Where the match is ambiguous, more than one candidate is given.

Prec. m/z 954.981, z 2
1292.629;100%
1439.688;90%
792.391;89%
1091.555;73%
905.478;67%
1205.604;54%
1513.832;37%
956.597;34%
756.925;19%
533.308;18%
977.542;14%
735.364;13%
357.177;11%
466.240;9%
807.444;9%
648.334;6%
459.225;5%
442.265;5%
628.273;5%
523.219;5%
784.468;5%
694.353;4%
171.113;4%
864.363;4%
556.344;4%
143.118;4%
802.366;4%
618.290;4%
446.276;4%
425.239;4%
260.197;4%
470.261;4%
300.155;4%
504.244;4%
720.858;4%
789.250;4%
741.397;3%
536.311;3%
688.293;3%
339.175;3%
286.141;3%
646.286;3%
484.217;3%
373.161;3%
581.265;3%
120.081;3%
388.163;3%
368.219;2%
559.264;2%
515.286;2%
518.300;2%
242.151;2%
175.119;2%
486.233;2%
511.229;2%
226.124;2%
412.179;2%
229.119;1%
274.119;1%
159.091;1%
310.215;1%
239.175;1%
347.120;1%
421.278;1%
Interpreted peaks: 260.197 (y2) | 446.276 (y3) | 533.308 (y4) | 648.334 (y5) | 735.364 (y6) | 792.391 (y7) | 905.478 (y8) | 1091.555 (y9) | 1205.604 (y10) | 1292.629 (y11) | 1439.688 (y12) | 171.113 (b2) | 242.151 (b3) | 357.177 (b4) | 470.261 (b5) | 143.118 (a2) | 442.265 (a5) | 229.119 (int. DL) | 274.119 (int. SW) | 300.155 (int. LAD) | 347.120 (int. GSDS) | 388.163 (int. SNW) | 120.081 (imm. F) | 159.091 (imm. W)
Peptide candidates:
- GLADLFSNWLGSDSWLK [0.99]
Elemental formula: C89H129N21O26
Share of listed intensity explained: 71%
Bond coverage: 14 of 16
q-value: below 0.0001
Protein: Alpha-1,4 glucan phosphorylase (BN1205_094750, A0A125YFU7)
Protein positions: 545-561
Species: Toxoplasma gondii
Measured neutral mass: 1907.947 Da
Likely interfering peptide: SNDPQM[Oxidation]VAENFVPPLLDAVLIDYQR (3+, m/z 954.15): 175.119 (y1) | 466.240 (y3) | 581.265 (y4) | 694.353 (y5) | 977.542 (y8)

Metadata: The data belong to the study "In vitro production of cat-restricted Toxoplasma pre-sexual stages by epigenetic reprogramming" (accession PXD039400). The study covers Homo sapiens and Toxoplasma gondii RH. Sample details: strain: RH AP2XII-1 mAID / AP2XI-2 mAID; material: infected human foreskin fibroblast cells; genotype: AP2XII-1 and AP2XI-2 conditional double knockdown (auxin-inducible degron); treatment: indole-3-acetic acid (AP2 depletion); time: 48 h; medium: DMEM with 10% fetal bovine serum. Digestion of the proteins employed trypsin. Acquired on Q Exactive HF.